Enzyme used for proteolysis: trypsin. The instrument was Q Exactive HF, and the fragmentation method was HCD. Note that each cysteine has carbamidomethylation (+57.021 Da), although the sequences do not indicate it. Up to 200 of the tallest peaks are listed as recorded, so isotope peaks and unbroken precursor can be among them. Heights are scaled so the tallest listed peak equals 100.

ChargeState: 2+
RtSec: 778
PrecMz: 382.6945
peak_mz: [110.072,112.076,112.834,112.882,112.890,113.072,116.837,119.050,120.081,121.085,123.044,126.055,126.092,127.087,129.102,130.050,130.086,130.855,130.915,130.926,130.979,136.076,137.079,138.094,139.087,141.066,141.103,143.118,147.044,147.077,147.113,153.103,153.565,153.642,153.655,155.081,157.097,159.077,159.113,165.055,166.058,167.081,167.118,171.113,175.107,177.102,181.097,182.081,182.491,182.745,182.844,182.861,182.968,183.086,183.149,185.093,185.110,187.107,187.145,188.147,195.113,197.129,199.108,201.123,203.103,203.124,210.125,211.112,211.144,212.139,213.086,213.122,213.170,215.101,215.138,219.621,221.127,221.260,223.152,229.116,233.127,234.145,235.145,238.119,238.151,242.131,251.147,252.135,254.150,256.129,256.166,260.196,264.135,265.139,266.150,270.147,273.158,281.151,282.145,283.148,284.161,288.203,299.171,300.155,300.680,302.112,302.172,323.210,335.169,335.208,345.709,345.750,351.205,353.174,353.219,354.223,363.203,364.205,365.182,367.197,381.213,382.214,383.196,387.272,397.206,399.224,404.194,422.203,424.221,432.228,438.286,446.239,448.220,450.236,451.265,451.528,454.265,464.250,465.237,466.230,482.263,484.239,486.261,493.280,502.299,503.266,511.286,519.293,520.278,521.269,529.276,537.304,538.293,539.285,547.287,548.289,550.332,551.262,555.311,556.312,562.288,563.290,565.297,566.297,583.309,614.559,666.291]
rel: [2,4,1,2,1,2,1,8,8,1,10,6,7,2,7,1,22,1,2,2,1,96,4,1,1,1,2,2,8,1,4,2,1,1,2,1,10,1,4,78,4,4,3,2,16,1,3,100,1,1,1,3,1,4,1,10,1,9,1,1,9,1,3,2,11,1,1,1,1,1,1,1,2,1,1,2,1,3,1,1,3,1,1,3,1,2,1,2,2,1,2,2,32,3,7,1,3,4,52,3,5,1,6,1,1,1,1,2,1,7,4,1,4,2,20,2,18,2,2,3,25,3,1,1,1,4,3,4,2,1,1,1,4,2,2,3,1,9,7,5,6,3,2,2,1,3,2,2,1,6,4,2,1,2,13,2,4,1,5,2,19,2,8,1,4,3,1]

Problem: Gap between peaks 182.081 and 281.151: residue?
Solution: Subtraction gives 99.070, which matches the residue mass of valine (V) (99.068).

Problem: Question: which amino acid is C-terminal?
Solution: Tyrosine [Y].

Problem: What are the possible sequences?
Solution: TTPPSVY 90%

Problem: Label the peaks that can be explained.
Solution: 182.081 is y1, 136.076 is Y immonium, 282.145 is b3-H2O, 381.213 is internal PPSV, 562.288 is y5, 175.107 is a2, 203.103 is b2, 185.093 is b2-H2O, 195.113 is internal PP, 187.107 is internal SV, 565.297 is b6-H2O, 266.150 is internal PSV-H2O, 465.237 is y4, 284.161 is internal PSV, 466.230 is b5-H2O, 555.311 is a6, 281.151 is y2, 137.079 is Y immonium isotope, 159.113 is internal SV-CO, 583.309 is b6, 283.148 is b3-H2O isotope, 199.108 is internal TP, 181.097 is internal TP-H2O, 382.214 is internal PPSV isotope, 167.118 is internal PP-CO, 484.239 is b5, 171.113 is internal TP-CO, 563.290 is y5 isotope, 556.312 is a6 isotope, 397.206 is b4, 300.155 is b3, 566.297 is b6-H2O isotope

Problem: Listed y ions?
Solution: y1, y2, y4 and y5.